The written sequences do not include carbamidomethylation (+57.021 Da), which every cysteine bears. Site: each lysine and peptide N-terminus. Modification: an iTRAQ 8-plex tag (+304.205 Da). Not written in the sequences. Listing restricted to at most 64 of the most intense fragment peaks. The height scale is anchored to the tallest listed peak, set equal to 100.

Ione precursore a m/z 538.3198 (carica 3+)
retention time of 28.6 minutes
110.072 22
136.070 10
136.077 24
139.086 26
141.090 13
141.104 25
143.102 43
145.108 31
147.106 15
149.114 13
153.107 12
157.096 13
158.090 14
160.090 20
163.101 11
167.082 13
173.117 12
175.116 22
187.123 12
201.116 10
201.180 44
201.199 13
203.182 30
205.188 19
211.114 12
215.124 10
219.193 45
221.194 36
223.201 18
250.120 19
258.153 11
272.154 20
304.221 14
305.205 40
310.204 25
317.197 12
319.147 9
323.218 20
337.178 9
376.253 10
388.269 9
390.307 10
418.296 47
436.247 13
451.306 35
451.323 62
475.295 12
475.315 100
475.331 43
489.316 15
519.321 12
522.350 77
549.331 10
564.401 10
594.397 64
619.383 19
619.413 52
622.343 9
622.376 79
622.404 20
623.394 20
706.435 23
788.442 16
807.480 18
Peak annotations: 451.323 -> y1; 522.350 -> y2; 619.413 -> y3; 310.204 -> y3++; 706.435 -> y4; 807.480 -> y5; 418.296 -> b1; 475.315 -> b2; 622.376 -> b3; 788.442 -> b5-H2O; 390.307 -> a1; 594.397 -> a3
First choice: IGFPSTSPAK
Assignment confidence: 99%
Modifications: only the fixed ones; Theoretical neutral mass: 1611.9446 Da; Error: -4.3 ppm; Share of listed intensity explained: 37%; Bond coverage: 8 of 9; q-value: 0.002; Precursor neutral mass: 1611.938 Da; Order not fixed by the main ion series: P4-S5

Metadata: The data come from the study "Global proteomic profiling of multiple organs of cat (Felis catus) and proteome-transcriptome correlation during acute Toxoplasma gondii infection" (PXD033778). Species sampled: Felis catus. Sample details: time: 7 days post-infection. Protease for the digest: trypsin. Measured on TripleTOF 5600.